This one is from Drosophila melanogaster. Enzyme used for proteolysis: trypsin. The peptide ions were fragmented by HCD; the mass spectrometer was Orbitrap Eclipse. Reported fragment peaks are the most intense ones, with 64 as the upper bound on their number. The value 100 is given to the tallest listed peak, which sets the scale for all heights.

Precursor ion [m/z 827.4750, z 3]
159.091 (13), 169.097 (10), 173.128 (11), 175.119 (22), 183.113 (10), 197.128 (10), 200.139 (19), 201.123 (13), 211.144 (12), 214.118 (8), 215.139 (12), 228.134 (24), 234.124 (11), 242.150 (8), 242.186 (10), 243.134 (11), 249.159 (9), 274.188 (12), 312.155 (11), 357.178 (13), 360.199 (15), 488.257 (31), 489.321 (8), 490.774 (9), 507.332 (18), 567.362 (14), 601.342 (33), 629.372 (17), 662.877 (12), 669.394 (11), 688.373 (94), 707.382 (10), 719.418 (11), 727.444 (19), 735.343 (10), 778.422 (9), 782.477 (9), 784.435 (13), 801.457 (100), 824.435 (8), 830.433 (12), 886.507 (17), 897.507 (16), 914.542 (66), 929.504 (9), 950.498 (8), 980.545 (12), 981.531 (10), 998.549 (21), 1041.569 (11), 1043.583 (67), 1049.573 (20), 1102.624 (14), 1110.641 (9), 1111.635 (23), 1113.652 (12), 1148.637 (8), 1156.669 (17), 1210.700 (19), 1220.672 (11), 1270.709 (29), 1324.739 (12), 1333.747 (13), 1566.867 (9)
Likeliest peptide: IAKIENLDTLVNLEILSLQANR
Estimated confidence: 99%
Competing matches: none close
Elemental formula: C109H190N30O35; Intensity explained: 71%; Protein match: Dynein axonemal assembly factor 1 homolog (sds22, Q9U3W5); Residues: 183-204; Taxon: Drosophila melanogaster
Fragment assignments: 801.457 y7 | 688.373 y6 | 1043.583 y9 | 914.542 y8 | 601.342 y5 | 488.257 y4 | 1270.709 y11 | 228.134 int(NL) | 1111.635 b10 | 175.119 y1 | 998.549 b9 | 200.139 int(AK) | 1210.700 b11 | 1156.669 y10 | 897.507 b8 | 360.199 y3 | 784.435 y7-NH3 | 201.123 int(LS) | 357.178 int(IEN) | 1324.739 b12 | 662.877 b12 2+ | 980.545 b9-H2O | 215.139 int(TL) | 719.418 b13 2+ | 243.134 int(IE) | 669.394 b6 | 173.128 int(LS-CO) | 183.113 int(LS-H2O) | 197.128 int(TL-H2O) | 981.531 b9-NH3 | 242.186 int(KI) | 1566.867 b14 | 490.774 b9-H2O 2+ | 782.477 b7 | 242.150 int(LQ) | 214.118 int(VN) | 1148.637 y20 2+